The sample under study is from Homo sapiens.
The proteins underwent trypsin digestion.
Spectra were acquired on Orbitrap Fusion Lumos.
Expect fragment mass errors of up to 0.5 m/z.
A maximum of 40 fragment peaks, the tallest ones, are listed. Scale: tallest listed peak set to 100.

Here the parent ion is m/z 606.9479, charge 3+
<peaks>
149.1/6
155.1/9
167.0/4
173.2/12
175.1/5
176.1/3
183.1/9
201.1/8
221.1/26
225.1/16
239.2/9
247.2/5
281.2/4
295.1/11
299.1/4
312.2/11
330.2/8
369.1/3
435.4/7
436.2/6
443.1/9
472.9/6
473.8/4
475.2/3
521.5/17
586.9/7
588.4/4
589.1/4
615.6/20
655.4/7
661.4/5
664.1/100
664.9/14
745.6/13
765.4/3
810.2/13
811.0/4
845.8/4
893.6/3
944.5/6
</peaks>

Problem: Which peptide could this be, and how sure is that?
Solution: EAEYPGPEREPEYPR - confident

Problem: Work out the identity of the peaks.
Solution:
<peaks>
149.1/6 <unknown>
155.1/9 <unknown>
167.0/4 <unknown>
173.2/12 <a2>
175.1/5 <y1>
176.1/3 <unknown>
183.1/9 <b2-18>
201.1/8 <b2>
221.1/26 <unknown>
225.1/16 <unknown>
239.2/9 <unknown>
247.2/5 <unknown>
281.2/4 <unknown>
295.1/11 <unknown>
299.1/4 <unknown>
312.2/11 <b3-18>
330.2/8 <b3>
369.1/3 <unknown>
435.4/7 <y3>
436.2/6 <unknown>
443.1/9 <y11^3>
472.9/6 <unknown>
473.8/4 <unknown>
475.2/3 <b4-18>
521.5/17 <unknown>
586.9/7 <y9^2>
588.4/4 <unknown>
589.1/4 <unknown>
615.6/20 <y10^2>
655.4/7 <unknown>
661.4/5 <y5>
664.1/100 <y11^2>
664.9/14 <unknown>
745.6/13 <y12^2>
765.4/3 <b13-18^2>
810.2/13 <y13^2>
811.0/4 <unknown>
845.8/4 <y14^2>
893.6/3 <unknown>
944.5/6 <unknown>
</peaks>

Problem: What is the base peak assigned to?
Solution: The identity of the m/z 664.1 peak is y11^2: the last 11 residues (PGPEREPEYPR), charge 2+.

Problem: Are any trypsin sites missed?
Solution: 1 altogether: after R9.